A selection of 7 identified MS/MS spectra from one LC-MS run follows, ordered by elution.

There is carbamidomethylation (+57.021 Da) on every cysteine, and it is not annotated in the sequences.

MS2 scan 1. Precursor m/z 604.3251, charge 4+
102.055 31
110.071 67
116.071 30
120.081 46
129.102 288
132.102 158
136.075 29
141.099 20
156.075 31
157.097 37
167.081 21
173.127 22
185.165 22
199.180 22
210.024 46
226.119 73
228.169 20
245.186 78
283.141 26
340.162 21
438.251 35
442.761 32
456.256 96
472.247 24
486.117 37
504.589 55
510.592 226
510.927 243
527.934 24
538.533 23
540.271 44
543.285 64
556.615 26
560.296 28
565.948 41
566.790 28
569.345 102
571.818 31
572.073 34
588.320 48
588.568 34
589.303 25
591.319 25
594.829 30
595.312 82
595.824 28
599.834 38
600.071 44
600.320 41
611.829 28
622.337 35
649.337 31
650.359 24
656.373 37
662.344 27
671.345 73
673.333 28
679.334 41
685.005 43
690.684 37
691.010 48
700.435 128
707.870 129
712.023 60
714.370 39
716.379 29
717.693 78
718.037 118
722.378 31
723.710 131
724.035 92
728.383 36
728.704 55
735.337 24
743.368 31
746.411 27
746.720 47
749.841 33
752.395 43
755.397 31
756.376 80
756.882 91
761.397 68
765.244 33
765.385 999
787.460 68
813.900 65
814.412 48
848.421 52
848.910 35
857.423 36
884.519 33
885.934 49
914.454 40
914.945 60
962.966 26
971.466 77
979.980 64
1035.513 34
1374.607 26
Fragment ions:
y1 +L	132.10
y2 +L	245.19
y7	700.44
y8 +S	787.46
y9 +P	884.52
y9++	442.76
b11++	599.83
b12++ +T	650.36
b13++ +D	707.87
b13+++	472.25
b14++ +D	765.39
b14+++	510.59
b15++ +P	813.90
b16++ +S	857.42
b17++ +G	885.93
b18++ +G	914.45
b19++ +N	971.47
b20++ +K	1035.51
b20+++	690.68
b21+++ +V	723.71
b22+++ +L	761.40
y4-NH3++	228.17
b5-NH3	543.29
b6-NH3	656.37
b11-NH3++	591.32
b14-H2O++	756.38
b14-NH3++	756.88
b16-H2O++	848.42
b16-NH3++	848.91
b19-NH3++	962.97
b14+++ M+1	510.93
Suggested sequence: STSKRITRPGNTDDPSGGNKVLL via the M+1 peak
Reliability: 99%
Close rivals: none close

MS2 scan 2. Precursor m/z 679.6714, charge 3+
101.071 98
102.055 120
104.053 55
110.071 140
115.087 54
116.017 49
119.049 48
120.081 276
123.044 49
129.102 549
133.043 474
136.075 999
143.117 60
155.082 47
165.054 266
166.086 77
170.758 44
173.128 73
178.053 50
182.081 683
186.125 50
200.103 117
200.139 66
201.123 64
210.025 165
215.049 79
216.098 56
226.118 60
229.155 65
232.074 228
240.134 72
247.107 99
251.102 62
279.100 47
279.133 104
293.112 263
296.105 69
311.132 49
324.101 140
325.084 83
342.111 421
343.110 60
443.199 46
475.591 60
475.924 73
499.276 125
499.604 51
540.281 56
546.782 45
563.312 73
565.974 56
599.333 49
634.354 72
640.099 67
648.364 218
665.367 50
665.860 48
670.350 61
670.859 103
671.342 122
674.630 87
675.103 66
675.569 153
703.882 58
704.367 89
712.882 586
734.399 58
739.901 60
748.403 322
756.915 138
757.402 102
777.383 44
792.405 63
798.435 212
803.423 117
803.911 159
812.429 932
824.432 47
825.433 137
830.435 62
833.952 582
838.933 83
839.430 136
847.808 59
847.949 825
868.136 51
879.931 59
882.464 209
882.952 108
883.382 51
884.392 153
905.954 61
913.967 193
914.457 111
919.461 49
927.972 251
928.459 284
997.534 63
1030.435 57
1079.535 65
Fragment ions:
y1 +Y	182.08
y2 +C	342.11
b8++	499.28
b9++ +Q	563.31
b11++ +AV	648.36
b12++ +E	712.88
b13++ +A	748.40
b14++ +Q	812.43
b15++ +A	847.95
b16++ +C	927.97
y2-H2O	324.10
b12-H2O++	703.88
b12-NH3++	704.37
b14-H2O++	803.42
b14-NH3++	803.91
b15-H2O++	838.93
b15-NH3++	839.43
b16-NH3++	919.46
a1	101.07
internal-LS-CO	173.13
internal-QA	200.10
internal-LS	201.12
internal-AC	232.07
imm(E)	102.06
imm(C(cam))	133.04
imm(Y)	136.08
Suggested sequence: QLSRQLRDQAVEAQACY via the M+1 peak
Reliability: 99%
Close rivals: none close

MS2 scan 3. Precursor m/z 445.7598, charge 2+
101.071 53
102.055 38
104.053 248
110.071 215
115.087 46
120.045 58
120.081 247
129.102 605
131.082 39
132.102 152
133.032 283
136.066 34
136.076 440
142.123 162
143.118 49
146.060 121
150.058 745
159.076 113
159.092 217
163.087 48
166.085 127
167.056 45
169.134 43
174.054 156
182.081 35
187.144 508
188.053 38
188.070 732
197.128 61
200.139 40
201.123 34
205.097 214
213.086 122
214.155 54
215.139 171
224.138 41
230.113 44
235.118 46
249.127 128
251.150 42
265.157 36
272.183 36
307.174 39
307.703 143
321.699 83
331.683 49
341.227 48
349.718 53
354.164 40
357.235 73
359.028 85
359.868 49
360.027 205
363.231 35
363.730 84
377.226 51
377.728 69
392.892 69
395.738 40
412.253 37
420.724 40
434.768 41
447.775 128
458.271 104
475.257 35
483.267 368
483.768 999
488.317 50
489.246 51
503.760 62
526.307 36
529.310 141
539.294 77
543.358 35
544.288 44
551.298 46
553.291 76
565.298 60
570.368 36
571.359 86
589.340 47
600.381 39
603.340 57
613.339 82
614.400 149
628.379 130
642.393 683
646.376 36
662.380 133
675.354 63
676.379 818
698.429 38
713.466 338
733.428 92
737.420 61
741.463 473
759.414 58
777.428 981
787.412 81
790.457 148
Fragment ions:
y1 +M	150.06
y2 +V	249.13
y6	676.38
y7 +T	777.43
b2 +IT	215.14
b4 +SR	458.27
b5 +I	571.36
b6 +A	642.39
b6++	321.70
b7 +V	741.46
y7-H2O	759.41
b2-H2O	197.13
a2	187.14
a5	543.36
a6	614.40
a7	713.47
internal-RIA	341.23
imm(M)	104.05
Suggested sequence: ITSRIAVM
Reliability: 99%
Close rivals: none close

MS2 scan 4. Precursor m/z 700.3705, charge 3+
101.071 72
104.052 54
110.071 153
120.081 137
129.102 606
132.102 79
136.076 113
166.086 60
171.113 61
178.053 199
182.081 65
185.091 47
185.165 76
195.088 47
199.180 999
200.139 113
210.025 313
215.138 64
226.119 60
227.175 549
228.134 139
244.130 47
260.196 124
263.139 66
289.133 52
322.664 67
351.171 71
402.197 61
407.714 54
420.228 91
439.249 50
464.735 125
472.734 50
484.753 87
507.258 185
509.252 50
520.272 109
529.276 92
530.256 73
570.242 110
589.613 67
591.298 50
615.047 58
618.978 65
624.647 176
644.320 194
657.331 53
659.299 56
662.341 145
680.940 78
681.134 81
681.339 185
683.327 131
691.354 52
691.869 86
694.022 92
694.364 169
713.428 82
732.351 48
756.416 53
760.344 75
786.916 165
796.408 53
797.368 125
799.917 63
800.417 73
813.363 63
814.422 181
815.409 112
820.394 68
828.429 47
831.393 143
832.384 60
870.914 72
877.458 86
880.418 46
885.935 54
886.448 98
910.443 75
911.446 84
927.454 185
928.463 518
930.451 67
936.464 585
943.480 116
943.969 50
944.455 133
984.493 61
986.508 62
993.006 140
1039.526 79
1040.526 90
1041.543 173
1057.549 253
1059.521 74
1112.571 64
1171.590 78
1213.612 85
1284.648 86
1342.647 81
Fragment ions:
y1 +L	132.10
y2 +K	260.20
y3 +C	420.23
y4 +S	507.26
y5 +H	644.32
y5++	322.66
y6++ +G	351.17
y7 +I	814.42
y7++	407.71
y8 +N	928.46
y8++	464.74
y9 +I	1041.54
y10 +A	1112.57
y14++	799.92
y16++ +GD	885.94
y17++ +T	936.46
y17+++	624.65
y18++ +L	993.01
y18+++	662.34
b2 +IL	227.18
b7	756.42
b9 +ET	986.51
b10 +A	1057.55
b10++	529.28
y6-H2O	683.33
y7-H2O	796.41
y8-H2O	910.44
y8-NH3	911.45
y17-H2O++	927.45
y18-NH3++	984.49
b9-H2O++	484.75
b10-H2O	1039.53
b10-NH3	1040.53
b10-H2O++	520.27
a2	199.18
p-H2O+++	694.02
p-NH3+++	694.36
internal-IG	171.11
internal-GH	195.09
internal-IN-CO	200.14
internal-LT	215.14
internal-IN	228.13
internal-DK	244.13
internal-CK	289.13
internal-TGDK	402.20
imm(Q)	101.07
imm(H)	110.07
y14++ M+1	800.42
Suggested sequence: ILTGDKQETAINIGHSCKL via the M+1 peak
Reliability: 99%
Close rivals: none close

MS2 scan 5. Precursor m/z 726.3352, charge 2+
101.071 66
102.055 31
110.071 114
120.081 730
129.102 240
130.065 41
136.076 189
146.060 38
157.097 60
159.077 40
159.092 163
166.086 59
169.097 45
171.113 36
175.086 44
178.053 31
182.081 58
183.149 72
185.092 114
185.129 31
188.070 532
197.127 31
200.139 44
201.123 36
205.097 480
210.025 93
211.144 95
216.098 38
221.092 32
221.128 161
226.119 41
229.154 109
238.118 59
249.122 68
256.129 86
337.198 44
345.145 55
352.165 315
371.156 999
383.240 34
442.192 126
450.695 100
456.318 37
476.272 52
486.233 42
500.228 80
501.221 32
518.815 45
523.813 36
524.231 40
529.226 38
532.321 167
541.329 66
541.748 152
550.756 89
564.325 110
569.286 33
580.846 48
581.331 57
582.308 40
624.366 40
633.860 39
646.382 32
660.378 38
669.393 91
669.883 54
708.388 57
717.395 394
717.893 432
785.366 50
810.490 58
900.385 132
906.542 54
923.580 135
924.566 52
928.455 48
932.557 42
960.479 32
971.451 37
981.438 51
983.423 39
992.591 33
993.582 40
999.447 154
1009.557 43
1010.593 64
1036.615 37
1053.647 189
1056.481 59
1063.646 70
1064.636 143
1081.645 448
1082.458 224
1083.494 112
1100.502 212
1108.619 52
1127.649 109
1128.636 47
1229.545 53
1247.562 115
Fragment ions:
y1 +W	205.10
y2 +F	352.17
b2 +KA	200.14
b3 +H	337.20
b5 +TM	569.29
b7 +TD	785.37
b8 +D	900.39
b8++	450.70
b9 +V	999.45
b9++	500.23
b10 +T	1100.50
b10++	550.76
b11 +F	1247.56
b9-H2O	981.44
b10-H2O++	541.75
b11-H2O	1229.55
imm(H)	110.07
imm(F)	120.08
imm(W)	159.09
Suggested sequence: KAHTMTDDVTFW
Reliability: 99%
Close rivals: none close

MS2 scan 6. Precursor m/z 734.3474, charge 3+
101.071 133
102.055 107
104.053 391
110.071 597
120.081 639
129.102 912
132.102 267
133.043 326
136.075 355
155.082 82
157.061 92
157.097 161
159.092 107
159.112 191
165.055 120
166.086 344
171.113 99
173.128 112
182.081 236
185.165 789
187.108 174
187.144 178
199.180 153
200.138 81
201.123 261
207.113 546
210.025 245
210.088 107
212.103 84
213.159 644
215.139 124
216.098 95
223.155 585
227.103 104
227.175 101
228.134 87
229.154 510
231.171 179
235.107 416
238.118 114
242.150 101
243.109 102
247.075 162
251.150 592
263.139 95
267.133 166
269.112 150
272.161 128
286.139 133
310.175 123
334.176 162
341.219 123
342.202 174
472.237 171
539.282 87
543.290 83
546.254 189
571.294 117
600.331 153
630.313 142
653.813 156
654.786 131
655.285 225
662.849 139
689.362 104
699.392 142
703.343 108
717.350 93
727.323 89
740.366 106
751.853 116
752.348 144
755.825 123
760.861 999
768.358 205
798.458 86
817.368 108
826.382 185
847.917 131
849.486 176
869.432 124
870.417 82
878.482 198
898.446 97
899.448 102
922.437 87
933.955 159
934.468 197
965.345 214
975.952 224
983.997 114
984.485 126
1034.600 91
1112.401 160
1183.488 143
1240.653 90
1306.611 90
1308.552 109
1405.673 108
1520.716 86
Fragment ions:
y1 +L	132.10
y2 +V	231.17
b2 +IV	213.16
b3 +E	342.20
b6 +SNS	630.31
b13	1306.61
b13++	653.81
b14 +V	1405.67
b14++	703.34
b15 +D	1520.72
b15++	760.86
b16++ +M	826.38
b15-H2O++	751.85
b15-NH3++	752.35
b16-H2O++	817.37
a2	185.17
internal-AVD	286.14
imm(E)	102.06
imm(M)	104.05
imm(C(cam))	133.04
Suggested sequence: IVESNSSSSTRSAVDMACSVL via the M+1 peak
Reliability: 99%
Close rivals: none close

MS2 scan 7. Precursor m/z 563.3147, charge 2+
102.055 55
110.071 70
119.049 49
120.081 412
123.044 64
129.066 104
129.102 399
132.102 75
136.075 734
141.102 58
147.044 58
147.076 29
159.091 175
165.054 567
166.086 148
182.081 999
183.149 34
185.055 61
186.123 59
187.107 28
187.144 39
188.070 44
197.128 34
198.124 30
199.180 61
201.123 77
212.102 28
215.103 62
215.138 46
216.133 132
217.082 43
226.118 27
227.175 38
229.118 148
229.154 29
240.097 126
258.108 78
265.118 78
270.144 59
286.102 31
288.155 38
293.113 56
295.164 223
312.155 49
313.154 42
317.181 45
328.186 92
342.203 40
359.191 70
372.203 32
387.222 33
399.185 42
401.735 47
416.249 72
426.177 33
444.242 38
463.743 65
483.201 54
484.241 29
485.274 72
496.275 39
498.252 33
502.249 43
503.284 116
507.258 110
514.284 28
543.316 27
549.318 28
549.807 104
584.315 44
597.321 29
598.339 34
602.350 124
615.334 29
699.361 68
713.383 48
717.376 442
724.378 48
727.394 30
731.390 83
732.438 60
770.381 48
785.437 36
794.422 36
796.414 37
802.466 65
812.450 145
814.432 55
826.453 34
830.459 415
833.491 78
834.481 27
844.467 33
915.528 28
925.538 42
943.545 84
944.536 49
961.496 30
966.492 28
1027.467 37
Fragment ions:
y1 +Y	182.08
y2 +L	295.16
b2 +SK	216.13
b3 +T	317.18
b5 +SV	503.28
b6 +V	602.35
b7 +D	717.38
b7++	359.19
b8 +L	830.46
b9 +L	943.55
b2-H2O	198.12
b5-H2O	485.27
b7-H2O	699.36
b8-H2O	812.45
b9-H2O	925.54
a8	802.47
internal-TSV-H2O	270.14
internal-TSV	288.16
internal-VDL	328.19
internal-DLL	342.20
internal-TSVV	387.22
internal-KTSV	416.25
imm(Y)	136.08
Suggested sequence: SKTSVVDLLY via the M+1 peak
Reliability: 99%
Close rivals: none close

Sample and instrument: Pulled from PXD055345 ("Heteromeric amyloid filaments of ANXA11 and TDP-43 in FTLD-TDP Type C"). Taxon: Homo sapiens. Experimental condition: material: prefrontal cortex, sarkosyl-insoluble filament extract; clinical group: FTLD-TDP type C; extract: sarkosyl-insoluble, chymotrypsin digest; fraction: 4. Digestion: chymotrypsin. Acquisition: HCD on Q Exactive Plus.